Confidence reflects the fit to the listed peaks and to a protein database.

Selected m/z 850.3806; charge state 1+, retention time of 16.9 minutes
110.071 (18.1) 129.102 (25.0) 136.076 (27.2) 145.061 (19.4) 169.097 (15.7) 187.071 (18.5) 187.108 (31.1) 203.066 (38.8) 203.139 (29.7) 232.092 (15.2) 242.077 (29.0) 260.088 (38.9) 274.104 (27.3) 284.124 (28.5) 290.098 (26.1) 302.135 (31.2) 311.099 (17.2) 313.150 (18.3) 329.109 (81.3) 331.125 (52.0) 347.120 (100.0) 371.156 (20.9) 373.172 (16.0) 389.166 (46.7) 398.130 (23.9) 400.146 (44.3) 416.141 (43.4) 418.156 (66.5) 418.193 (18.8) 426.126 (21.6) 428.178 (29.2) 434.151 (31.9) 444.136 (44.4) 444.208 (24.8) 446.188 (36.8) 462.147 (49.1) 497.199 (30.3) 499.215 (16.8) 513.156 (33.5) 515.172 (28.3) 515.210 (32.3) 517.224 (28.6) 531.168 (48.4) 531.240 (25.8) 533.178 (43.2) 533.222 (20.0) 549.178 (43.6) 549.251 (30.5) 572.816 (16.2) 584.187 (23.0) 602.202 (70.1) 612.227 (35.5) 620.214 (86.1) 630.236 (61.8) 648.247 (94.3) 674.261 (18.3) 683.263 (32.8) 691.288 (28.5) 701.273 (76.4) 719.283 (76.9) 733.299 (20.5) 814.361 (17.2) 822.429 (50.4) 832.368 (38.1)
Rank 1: VSDSGSDAL
Estimated probability: 99%
Modified residues: none
Formula: C33H55N9O17
Matched intensity: 46%
Backbone bonds with an ion: 7 of 8
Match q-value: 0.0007
Measured neutral mass: 849.373 Da
Order not fixed by the main ion series: V1-S2
Ion assignments:
mz,ion
187.108,b2
203.139,y2
232.092,int. SGS
242.077,int. DSG-H2O
260.088,int. DSG
274.104,int. SDA
290.098,int. SDS
302.135,b3
331.125,int. GSDA
347.120,int. SDSG
371.156,b4-H2O
389.166,b4
418.193,a5
428.178,b5-H2O
444.208,y5-H2O
446.188,b5
515.210,b6-H2O
531.240,y6-H2O
533.222,b6
549.251,y6
630.236,b7-H2O
648.247,b7
691.288,a8
701.273,b8-H2O
719.283,b8
733.299,y8-H2O
832.368,precursor-H2O

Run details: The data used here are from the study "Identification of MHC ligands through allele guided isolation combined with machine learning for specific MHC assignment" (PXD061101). The biological source of the sample is Homo sapiens. Sample conditions: strain: LP-1; material: cell line MHC class I immunopeptides; extract: 35% acetonitrile C18 elution. Which protease was used? None; the peptides were measured undigested. Acquired on Q Exactive with HCD.